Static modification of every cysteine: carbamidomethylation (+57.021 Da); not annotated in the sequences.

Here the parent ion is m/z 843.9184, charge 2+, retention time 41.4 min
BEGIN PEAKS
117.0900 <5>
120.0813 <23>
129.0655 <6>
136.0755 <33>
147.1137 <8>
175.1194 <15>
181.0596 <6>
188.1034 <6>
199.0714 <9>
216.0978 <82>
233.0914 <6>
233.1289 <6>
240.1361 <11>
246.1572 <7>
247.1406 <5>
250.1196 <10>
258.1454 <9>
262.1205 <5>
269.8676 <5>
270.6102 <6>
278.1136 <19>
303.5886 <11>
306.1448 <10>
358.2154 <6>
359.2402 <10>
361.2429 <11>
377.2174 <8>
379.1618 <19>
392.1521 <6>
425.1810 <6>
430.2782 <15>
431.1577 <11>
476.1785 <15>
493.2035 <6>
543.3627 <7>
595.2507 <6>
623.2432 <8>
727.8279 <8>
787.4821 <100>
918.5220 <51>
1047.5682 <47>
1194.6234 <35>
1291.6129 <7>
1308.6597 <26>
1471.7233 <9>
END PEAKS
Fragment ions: 175.1194 (y1 +R), 246.1572 (y2 +A), 359.2402 (y3 +L), 430.2782 (y4 +A), 543.3627 (y5 +L), 787.4821 (y7 +PF), 918.5220 (y8 +M), 1047.5682 (y9 +E), 1194.6234 (y10 +F), 1308.6597 (y11 +N), 1471.7233 (y12 +Y), 216.0978 (b2 +TN), 379.1618 (b3 +Y), 493.2035 (b4 +N), 199.0714 (b2-17), 476.1785 (b4-17), 623.2432 (b5-17), 188.1034 (a2), 250.1196 (int(NY-28)), 262.1205 (int(NF)), 278.1136 (int(NY)), 358.2154 (int(PFL)), 425.1810 (int(YNF)), 120.0813 (imm F), 136.0755 (imm Y)
ID: TNYNFEMPFLALAR 99%
Mods: none | Monoisotopic mass: 1685.8236 Da | Error: -0.8 ppm | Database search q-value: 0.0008 | Protein's organism: Anncaliia algerae | Stretches of unproven order: T1-N2, P8-F9

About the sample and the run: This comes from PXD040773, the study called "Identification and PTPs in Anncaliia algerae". Species of origin: Anncaliia algerae. Sample details: material: purified polar tubes from germinated spores; extract: total extract: 2.5% SDS with 100 mM DTT. Protein digestion was performed with trypsin. Run on Q Exactive HF, fragmented with HCD.